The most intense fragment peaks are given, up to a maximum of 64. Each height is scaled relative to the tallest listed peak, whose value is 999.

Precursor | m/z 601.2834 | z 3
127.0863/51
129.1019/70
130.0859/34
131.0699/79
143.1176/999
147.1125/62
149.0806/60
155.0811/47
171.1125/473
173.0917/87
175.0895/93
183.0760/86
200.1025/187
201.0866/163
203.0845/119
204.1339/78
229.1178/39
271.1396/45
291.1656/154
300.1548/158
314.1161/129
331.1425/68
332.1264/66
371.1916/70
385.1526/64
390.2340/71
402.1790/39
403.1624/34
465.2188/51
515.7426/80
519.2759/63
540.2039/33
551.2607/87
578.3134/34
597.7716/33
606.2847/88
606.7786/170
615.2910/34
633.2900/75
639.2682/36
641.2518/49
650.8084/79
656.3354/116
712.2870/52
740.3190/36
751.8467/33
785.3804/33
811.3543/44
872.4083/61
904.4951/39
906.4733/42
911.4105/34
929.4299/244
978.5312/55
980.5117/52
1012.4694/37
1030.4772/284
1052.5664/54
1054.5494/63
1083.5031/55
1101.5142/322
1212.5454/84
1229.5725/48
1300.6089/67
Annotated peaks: 147.1125 [y1], 204.1339 [y2], 291.1656 [y3], 390.2340 [y4], 519.2759 [y5], 656.3354 [y6], 785.3804 [y7], 872.4083 [y8], 929.4299 [y9], 465.2188 [y9++], 1030.4772 [y10], 515.7426 [y10++], 1101.5142 [y11], 551.2607 [y11++], 1229.5725 [y12], 615.2910 [y12++], 1300.6089 [y13], 650.8084 [y13++], 751.8467 [y15++], 171.1125 [b2], 300.1548 [b3], 371.1916 [b4], 129.1019 [y1-H2O], 130.0859 [y1-NH3], 1012.4694 [y10-H2O], 1083.5031 [y11-H2O], 1212.5454 [y12-NH3], 606.2847 [y12-H2O++], 606.7786 [y12-NH3++], 143.1176 [a2], 155.0811 [internal-AT-H2O], 173.0917 [internal-AT], 175.0895 [internal-AM-CO], 183.0760 [internal-EA-H2O], 200.1025 [internal-AQ], 201.0866 [internal-EA], 203.0845 [internal-AM], 229.1178 [internal-VE], 271.1396 [internal-AQA], 314.1161 [internal-EAM-H2O], 331.1425 [internal-MAQ], 332.1264 [internal-EAM], 402.1790 [internal-AMAQ], 403.1624 [internal-EAMA]
Peptide call: AVEAMAQATGSEHEVSGK
Probability: 99%
Competing matches: -
Modifications: none
Chemical formula: C73H120N22O29S
Mass error: -1.6 ppm
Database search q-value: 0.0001
Observed mass: 1800.828 Da

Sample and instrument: Sample source (organism): Marchantia polymorpha. Protease used: trypsin. Measured on Orbitrap Exploris 480 (HCD).